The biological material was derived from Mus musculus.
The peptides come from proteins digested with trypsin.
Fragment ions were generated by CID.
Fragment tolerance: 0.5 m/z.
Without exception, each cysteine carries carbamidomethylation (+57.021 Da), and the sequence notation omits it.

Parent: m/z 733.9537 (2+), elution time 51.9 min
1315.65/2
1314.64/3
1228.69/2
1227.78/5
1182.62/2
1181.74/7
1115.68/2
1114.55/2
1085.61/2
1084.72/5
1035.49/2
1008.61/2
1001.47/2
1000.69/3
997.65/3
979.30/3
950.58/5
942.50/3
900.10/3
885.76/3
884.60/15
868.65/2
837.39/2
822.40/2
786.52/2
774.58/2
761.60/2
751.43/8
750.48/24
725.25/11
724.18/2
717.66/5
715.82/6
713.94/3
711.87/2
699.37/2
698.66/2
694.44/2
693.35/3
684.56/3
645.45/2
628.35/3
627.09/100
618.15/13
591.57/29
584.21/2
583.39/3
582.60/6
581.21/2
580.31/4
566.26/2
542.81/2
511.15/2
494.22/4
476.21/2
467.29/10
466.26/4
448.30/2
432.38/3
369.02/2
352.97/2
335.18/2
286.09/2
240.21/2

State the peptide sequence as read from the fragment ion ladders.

Precursor neutral mass is 1465.893 Da (m/z 733.9537, charge state 2+).

From the C-terminus, the y series, with water plus one proton (19.018) as its origin:
y 240.21: +221.19 = an open gap
y 467.29: +227.08 = a gap that could be A + R, or K/Q + V, or L/I + N
y 580.31: +113.02 = L/I
y 693.35: +113.04 = L/I
y 750.48: +57.13 = G
y 884.60: +134.12 = an open gap
y 997.65: +113.05 = L/I
y 1084.72: +87.07 = S
y 1181.74: +97.02 = P
From the last y ion up to MH+: 285.16 = a gap that could be E + R, or V + W

b ions in order from the N-terminus, measured from a proton (1.007):
b 286.09: +285.08 = a gap that could be E + R, or V + W
b 774.58: +488.49 = an open gap
b 1000.69: +226.11 = a gap that could be E + P, or L/I + L/I
b 1114.55: +113.86 = N
b 1227.78: +113.23 = L/I
b 1314.64: +86.86 = S
Gap between the last b ion and the whole peptide (MH+, less water): 134.25 = an open gap

Together the steps give {285.08}PSL{134.12}GLLNLS{134.25}, with each open stretch written as its mass. Any L could be I.

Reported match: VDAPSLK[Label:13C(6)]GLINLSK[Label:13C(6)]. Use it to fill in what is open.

- VDA: calculated 285.132, observed 285.08
- K[Label:13C(6)]: calculated 134.115, observed 134.12
- K[Label:13C(6)]: calculated 134.115, observed 134.25
Total: 1465.891 Da calculated, 1465.893 Da from the precursor.

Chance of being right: 99%
Assignments: y2 = 240.21, b3 = 286.09, y4 = 467.29, y10^2+ = 542.81, y5 = 580.31, y11^2+ = 591.57, y12-H2O^2+ = 618.15, y12^2+ = 627.09, y13^2+ = 684.56, y6 = 693.35, b7-H2O = 699.37, precursor-H2O^2+ = 725.25, y7 = 750.48, y7 iso1 = 751.43, b8 = 774.58, y8 = 884.60, y8 iso1 = 885.76, y9 = 997.65, b10 = 1000.69, y10 = 1084.72, y10 iso1 = 1085.61, b11 = 1114.55, b11 iso1 = 1115.68, y11 = 1181.74, y11 iso1 = 1182.62, b12 = 1227.78, b12 iso1 = 1228.69, b13 = 1314.64, b13 iso1 = 1315.65